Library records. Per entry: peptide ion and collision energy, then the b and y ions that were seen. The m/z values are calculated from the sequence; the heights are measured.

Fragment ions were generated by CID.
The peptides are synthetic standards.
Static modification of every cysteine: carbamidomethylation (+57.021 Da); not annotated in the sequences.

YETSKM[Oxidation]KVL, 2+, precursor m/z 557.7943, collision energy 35
231.170 ... 90 (y2)
293.113 ... 270 (b2)
317.701 ... 10 (y5++)
359.265 ... 30 (y3)
361.217 ... 20 (y6++)
394.161 ... 80 (b3)
411.741 ... 440 (y7++)
442.713 ... 70 (b7++)
476.263 ... 90 (y8++)
481.193 ... 30 (b4)
492.247 ... 999 (b8++)
506.301 ... 80 (y4)
609.288 ... 30 (b5)
634.396 ... 40 (y5)
721.428 ... 110 (y6)
756.323 ... 30 (b6)
822.475 ... 330 (y7)
884.418 ... 160 (b7)
951.518 ... 10 (y8)
983.487 ... 10 (b8)

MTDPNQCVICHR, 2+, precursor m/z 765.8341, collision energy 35
312.178 ... 30 (y2)
472.209 ... 110 (y3)
543.750 ... 20 (y8++)
585.293 ... 70 (y4)
592.277 ... 999 (y9++)
649.790 ... 160 (y10++)
684.361 ... 40 (y5)
687.277 ... 20 (b6)
700.314 ... 30 (y11++)
844.392 ... 60 (y6)
946.376 ... 20 (b8)
972.450 ... 40 (y7)
1059.460 ... 30 (b9)
1183.546 ... 30 (y9)

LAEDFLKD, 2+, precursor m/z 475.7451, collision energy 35
185.128 ... 260 (b2)
261.650 ... 10 (y4++)
262.140 ... 160 (y2)
314.171 ... 60 (b3)
375.224 ... 80 (y3)
383.685 ... 20 (y6++)
409.226 ... 110 (b7++)
419.203 ... 40 (y7++)
429.198 ... 90 (b4)
522.292 ... 100 (y4)
576.266 ... 70 (b5)
637.319 ... 220 (y5)
689.350 ... 360 (b6)
766.362 ... 999 (y6)
817.445 ... 130 (b7)
837.399 ... 210 (y7)

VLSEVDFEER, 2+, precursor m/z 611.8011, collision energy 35
213.160 ... 170 (b2)
300.192 ... 50 (b3)
304.162 ... 60 (y2)
397.688 ... 20 (y6++)
429.234 ... 90 (b4)
433.204 ... 70 (y3)
505.725 ... 140 (y8++)
528.303 ... 160 (b5)
562.267 ... 70 (y9++)
580.273 ... 120 (y4)
643.330 ... 60 (b6)
695.299 ... 440 (y5)
790.398 ... 30 (b7)
794.368 ... 300 (y6)
919.441 ... 40 (b8)
923.411 ... 120 (y7)
1010.443 ... 999 (y8)
1048.483 ... 20 (b9)
1123.527 ... 20 (y9)